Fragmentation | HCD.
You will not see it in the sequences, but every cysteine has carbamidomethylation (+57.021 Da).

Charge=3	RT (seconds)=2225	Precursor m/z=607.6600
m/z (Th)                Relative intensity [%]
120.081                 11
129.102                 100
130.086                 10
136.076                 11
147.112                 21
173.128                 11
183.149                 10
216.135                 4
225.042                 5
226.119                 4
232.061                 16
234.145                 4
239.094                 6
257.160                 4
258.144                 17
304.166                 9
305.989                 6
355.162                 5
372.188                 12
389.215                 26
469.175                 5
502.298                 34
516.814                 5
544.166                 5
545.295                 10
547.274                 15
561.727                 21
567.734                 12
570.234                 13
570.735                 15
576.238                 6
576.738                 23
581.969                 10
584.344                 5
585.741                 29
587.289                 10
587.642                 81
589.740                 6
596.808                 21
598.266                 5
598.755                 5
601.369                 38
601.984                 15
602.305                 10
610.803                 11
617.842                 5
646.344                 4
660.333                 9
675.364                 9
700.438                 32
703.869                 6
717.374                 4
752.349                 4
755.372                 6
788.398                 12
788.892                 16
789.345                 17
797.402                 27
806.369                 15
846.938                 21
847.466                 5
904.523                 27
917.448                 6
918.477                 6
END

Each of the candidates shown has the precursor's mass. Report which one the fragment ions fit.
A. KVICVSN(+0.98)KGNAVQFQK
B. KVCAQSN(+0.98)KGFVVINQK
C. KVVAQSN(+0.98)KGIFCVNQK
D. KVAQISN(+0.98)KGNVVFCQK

KVCAQSN(+0.98)KGFVVINQK, candidate B.

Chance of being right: 98%
Explained peaks:
  120.08 Imm-F
  129.10 y1-H2O+
  130.09 y1-NH3+
  147.11 y1+
  257.16 y2-H2O+
  258.14 y2-NH3+
  304.17 internal GFV
  372.19 y3-NH3+
  389.22 y3+
  502.30 y4+
  516.81 y9++
  584.34 y5-NH3+
  587.29 b5+
  601.37 y5+
  601.98 precursor-NH3+++
  602.31 b11-NH3++
  610.80 b11++
  617.84 y11++
  660.33 b12++
  700.44 y6+
  788.40 y14-H2O++
  788.89 y14-NH3++
  789.35 b7+
  797.40 y14++
  846.94 y15++
  904.52 y8+
  917.45 b8+